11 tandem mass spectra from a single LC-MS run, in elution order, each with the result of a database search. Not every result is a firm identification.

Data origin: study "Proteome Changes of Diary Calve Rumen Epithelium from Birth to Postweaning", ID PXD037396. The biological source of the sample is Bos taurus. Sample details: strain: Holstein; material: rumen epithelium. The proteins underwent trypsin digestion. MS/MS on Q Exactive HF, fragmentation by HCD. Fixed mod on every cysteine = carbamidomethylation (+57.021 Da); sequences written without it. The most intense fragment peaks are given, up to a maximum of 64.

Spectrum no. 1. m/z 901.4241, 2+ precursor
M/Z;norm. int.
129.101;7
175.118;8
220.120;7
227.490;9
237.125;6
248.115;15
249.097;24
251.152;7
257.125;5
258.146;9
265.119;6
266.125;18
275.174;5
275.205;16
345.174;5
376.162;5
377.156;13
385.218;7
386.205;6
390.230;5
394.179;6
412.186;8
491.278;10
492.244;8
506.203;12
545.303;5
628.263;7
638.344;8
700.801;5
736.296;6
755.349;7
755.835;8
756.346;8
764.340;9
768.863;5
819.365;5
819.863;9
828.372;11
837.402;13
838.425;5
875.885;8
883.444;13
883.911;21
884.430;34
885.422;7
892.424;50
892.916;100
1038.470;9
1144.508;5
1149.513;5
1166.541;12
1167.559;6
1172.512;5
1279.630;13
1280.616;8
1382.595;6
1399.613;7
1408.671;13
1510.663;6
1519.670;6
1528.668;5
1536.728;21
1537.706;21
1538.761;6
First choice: QHQELQEQEVQQQK plus a sodium ion in place of a proton (+21.982 Da), site not determined - high, 90%
Matched peaks: 275.174 y2 | 1038.470 y8 | 1166.541 y9 | 1279.630 y10 | 1408.671 y11 | 1536.728 y12 | 768.863 y12++ | 837.402 y13++ | 266.125 b2 | 394.179 b3 | 1172.512 b9 | 1399.613 b11 | 764.340 b12++ | 828.372 b13++ | 129.101 y1-H2O | 258.146 y2-NH3 | 385.218 y3-H2O | 386.205 y3-NH3 | 1149.513 y9-NH3 | 1519.670 y12-NH3 | 248.115 b2-H2O | 249.097 b2-NH3 | 377.156 b3-NH3 | 506.203 b4-NH3 | 1382.595 b11-NH3 | 1510.663 b12-NH3 | 755.349 b12-H2O++ | 755.835 b12-NH3++ | 819.365 b13-H2O++ | 819.863 b13-NH3++ | 892.424 precursor-H2O++ | 892.916 precursor-NH3++ | 257.125 int. QQ

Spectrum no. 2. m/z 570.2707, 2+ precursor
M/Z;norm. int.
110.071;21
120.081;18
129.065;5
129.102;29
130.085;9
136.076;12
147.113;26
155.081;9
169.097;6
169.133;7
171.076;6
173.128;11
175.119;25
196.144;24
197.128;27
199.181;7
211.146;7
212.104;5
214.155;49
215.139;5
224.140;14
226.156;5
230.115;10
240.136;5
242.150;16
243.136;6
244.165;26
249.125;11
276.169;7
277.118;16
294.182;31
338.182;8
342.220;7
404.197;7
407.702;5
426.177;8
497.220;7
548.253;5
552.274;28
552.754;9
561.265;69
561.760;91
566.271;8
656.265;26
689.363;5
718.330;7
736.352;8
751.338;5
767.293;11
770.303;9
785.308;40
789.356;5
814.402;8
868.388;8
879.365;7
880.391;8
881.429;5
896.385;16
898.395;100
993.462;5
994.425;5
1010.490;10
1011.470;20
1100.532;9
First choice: QLLETECPK with a sodium ion in place of a proton (+21.982 Da); the site is not settled - high, 90%
Matched peaks: 147.113 y1 | 244.165 y2 | 404.197 y3 | 656.265 y5 | 785.308 y6 | 898.395 y7 | 1011.470 y8 | 242.150 b2 | 736.352 b6 | 896.385 b7 | 129.102 y1-H2O | 130.085 y1-NH3 | 226.156 y2-H2O | 767.293 y6-H2O | 880.391 y7-H2O | 993.462 y8-H2O | 224.140 b2-H2O | 718.330 b6-H2O | 879.365 b7-NH3 | 214.155 a2 | 868.388 a7 | 561.265 precursor-H2O++ | 561.760 precursor-NH3++ | 215.139 int. LE-CO | 243.136 int. LE

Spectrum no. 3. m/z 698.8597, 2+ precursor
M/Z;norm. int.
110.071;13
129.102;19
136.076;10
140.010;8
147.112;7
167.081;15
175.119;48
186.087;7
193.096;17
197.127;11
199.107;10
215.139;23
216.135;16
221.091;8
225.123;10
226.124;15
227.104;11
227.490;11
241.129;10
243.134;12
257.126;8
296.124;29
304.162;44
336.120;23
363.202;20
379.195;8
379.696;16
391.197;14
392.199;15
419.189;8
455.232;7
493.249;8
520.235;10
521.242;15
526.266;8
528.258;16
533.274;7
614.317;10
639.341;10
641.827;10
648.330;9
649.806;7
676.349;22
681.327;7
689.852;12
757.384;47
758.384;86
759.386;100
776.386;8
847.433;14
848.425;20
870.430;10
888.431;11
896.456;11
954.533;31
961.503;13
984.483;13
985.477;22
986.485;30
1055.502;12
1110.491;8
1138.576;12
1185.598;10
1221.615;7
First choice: TRLEQEISTYR as its M+1 isotope - high, 90%
Matched peaks: 175.119 y1 | 526.266 y4 | 639.341 y5 | 896.456 y7 | 1138.576 y9 | 757.384 b6 | 379.195 b6++ | 1221.615 b10 | 241.129 b2-NH3 | 689.852 precursor-NH3++ | 136.076 immonium Y | 379.696 b6++ isotope | 758.384 b6 isotope

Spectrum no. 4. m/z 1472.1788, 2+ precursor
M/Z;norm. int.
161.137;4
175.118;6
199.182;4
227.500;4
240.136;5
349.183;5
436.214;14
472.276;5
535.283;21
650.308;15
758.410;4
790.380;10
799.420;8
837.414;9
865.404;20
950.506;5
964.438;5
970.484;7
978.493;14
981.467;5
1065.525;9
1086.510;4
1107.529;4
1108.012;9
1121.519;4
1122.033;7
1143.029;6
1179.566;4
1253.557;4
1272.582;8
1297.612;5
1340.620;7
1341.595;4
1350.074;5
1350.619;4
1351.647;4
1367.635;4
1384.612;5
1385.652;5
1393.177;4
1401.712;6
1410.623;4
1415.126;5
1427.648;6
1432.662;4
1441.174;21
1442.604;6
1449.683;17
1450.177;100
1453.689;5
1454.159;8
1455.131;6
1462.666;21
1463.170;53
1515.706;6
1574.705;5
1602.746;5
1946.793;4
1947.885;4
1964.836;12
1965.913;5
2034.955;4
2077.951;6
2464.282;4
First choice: LLEGEDAHLSSSQFSSGSQ(deam)SSRDVSSSR as its M+2 isotope - high, 90%
Matched peaks: 175.118 y1 | 349.183 y3 | 436.214 y4 | 535.283 y5 | 650.308 y6 | 1253.557 y12 | 1340.620 y13 | 1427.648 y14 | 1574.705 y15 | 1143.029 y22++ | 865.404 b8 | 978.493 b9 | 1065.525 b10 | 1367.635 b13 | 1410.623 y14-NH3 | 1350.619 b13-NH3 | 199.182 a2 | 837.414 a8 | 1462.666 precursor-NH3++ | 1463.170 precursor-NH3++ isotope

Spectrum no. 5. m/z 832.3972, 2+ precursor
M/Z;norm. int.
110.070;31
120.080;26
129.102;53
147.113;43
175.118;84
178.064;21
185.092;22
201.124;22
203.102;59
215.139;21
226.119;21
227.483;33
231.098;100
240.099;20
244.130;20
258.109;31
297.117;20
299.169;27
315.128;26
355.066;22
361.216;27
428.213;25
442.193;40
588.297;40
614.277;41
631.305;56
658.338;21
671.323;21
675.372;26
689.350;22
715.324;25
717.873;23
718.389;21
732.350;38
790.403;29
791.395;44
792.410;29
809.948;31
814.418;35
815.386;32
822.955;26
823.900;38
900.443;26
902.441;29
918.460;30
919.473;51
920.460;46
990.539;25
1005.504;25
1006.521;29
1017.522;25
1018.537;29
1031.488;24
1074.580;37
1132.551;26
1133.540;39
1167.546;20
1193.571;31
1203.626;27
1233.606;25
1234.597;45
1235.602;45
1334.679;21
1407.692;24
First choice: LGQEFDEITPDDR(cit)K - low, 40%
Matched peaks: 147.113 y1 | 631.305 y5 | 732.350 y6 | 299.169 b3 | 428.213 b4 | 129.102 y1-H2O | 614.277 y5-NH3 | 715.324 y6-NH3 | 120.080 immonium F

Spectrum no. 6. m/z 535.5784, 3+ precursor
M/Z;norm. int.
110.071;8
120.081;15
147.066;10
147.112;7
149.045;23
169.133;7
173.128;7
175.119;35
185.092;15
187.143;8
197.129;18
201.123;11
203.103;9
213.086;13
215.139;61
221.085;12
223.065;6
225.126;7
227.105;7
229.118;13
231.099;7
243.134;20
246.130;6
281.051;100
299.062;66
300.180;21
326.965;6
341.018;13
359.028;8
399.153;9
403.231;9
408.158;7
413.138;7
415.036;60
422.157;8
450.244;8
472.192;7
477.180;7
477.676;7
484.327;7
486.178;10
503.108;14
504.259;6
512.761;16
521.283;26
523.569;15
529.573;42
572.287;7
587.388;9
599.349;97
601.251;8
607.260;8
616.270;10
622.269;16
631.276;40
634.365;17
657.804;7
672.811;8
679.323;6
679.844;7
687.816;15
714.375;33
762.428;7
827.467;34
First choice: ETISASSEQLAQFR with a calcium ion in place of two protons (+37.947 Da); the site is not settled - high, 90%
Matched peaks: 175.119 y1 | 450.244 y3 | 521.283 y4 | 634.365 y5 | 762.428 y6 | 631.276 y11++ | 687.816 y12++ | 231.099 b2 | 504.259 y4-NH3 | 622.269 y11-H2O++ | 213.086 b2-H2O | 203.103 a2 | 529.573 precursor-H2O+++ | 120.081 immonium F

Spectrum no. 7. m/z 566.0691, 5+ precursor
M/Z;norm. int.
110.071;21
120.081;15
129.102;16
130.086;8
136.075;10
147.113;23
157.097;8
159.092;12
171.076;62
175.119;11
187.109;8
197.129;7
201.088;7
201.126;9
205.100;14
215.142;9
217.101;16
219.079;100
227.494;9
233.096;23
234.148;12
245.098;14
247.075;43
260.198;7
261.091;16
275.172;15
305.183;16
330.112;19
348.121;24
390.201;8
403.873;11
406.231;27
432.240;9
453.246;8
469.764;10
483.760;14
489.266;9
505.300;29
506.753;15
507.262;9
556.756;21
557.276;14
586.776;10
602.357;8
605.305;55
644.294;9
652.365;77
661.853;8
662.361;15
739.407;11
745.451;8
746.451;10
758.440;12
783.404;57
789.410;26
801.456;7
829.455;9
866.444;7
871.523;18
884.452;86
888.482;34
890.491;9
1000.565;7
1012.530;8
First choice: LRQFHFHWGITDDCGSEHLVDGAK as its M+1 isotope - very high, 99%
Matched peaks: 147.113 y1 | 275.172 y3 | 390.201 y4 | 489.266 y5 | 602.357 y6 | 739.407 y7 | 506.753 y10++ | 586.776 y11++ | 644.294 y12++ | 829.455 b6 | 483.760 b7++ | 605.305 b9++ | 403.873 b9+++ | 661.853 b10++ | 129.102 y1-H2O | 130.086 y1-NH3 | 201.126 y2-NH3 | 801.456 a6 | 432.240 int. RQF | 110.071 immonium H | 120.081 immonium F | 159.092 immonium W

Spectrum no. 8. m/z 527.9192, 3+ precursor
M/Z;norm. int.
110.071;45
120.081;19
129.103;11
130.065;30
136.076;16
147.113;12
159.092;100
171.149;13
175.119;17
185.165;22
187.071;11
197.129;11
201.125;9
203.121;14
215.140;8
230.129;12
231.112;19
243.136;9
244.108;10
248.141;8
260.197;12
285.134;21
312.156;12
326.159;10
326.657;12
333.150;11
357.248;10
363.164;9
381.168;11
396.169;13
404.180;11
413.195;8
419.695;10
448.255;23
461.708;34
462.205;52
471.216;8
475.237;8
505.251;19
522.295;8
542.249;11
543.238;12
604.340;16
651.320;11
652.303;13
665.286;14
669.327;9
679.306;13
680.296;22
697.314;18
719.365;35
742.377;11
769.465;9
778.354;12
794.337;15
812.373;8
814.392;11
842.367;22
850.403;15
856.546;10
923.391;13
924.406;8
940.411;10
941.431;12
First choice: MVLECVMN(deam)GVTATR - high, 90%
Matched peaks: 175.119 y1 | 448.255 y4 | 604.340 y6 | 719.365 y7 | 850.403 y8 | 475.237 y9++ | 231.112 b2 | 203.121 a2

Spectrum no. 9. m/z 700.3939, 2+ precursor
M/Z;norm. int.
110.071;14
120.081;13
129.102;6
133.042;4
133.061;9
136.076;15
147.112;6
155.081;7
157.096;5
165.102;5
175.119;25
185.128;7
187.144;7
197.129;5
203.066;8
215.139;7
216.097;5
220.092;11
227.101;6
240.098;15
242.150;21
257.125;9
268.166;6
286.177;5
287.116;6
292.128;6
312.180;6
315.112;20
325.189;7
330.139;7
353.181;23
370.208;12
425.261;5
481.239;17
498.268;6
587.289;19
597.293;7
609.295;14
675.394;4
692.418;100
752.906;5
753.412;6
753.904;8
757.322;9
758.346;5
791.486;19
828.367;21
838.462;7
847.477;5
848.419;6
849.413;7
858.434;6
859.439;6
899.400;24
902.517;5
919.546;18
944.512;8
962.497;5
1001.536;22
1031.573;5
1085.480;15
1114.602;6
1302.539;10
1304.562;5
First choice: none found

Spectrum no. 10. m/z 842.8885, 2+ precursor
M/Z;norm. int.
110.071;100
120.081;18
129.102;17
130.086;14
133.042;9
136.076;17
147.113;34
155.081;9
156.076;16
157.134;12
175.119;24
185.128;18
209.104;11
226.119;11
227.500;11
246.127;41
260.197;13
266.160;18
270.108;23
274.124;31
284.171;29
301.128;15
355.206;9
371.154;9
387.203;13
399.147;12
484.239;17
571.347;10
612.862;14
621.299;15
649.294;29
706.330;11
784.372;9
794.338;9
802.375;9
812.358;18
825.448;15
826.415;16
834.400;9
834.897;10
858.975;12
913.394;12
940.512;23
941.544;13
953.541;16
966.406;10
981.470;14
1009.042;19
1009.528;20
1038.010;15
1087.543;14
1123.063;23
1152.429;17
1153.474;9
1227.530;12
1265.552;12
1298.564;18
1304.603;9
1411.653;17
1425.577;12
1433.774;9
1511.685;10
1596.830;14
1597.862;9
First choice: CLLANAEGDGELCIK plus a sodium ion in place of a proton (+21.982 Da), site not determined - high, 90%
Matched peaks: 147.113 y1 | 260.197 y2 | 834.400 y7 | 1227.530 y11 | 1298.564 y12 | 1411.653 y13 | 706.330 y13++ | 274.124 b2 | 387.203 b3 | 794.338 b7 | 966.406 b9 | 1265.552 b12 | 1425.577 b13 | 129.102 y1-H2O | 130.086 y1-NH3 | 133.042 a1 | 246.127 a2

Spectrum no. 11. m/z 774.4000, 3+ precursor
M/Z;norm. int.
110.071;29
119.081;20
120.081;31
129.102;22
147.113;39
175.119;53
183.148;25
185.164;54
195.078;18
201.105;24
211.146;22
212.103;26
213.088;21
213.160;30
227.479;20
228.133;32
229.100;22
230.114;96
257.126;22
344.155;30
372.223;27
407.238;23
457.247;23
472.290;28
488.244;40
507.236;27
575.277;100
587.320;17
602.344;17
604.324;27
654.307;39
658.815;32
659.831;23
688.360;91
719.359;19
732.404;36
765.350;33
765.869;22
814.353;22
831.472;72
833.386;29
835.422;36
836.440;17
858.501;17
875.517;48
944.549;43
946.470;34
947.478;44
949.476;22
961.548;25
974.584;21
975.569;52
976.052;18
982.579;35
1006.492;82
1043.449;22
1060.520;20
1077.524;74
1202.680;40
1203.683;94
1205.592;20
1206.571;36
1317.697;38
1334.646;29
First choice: VIGHPDIVINN(deam)AAGNFISPSER - low, 60% or VIGHPDIVIN(deam)NAAGNFISPSER - very low, 35%
Positional isomers that this scan does not fully resolve.
Matched peaks (first sequence): 175.119 y1 | 488.244 y4 | 575.277 y5 | 688.360 y6 | 835.422 y7 | 949.476 y8 | 1006.492 y9 | 1077.524 y10 | 213.160 b2 | 407.238 b4 | 732.404 b7 | 831.472 b8 | 944.549 b9 | 587.320 b11++ | 1060.520 y10-NH3 | 185.164 a2 | 110.071 immonium H | 120.081 immonium F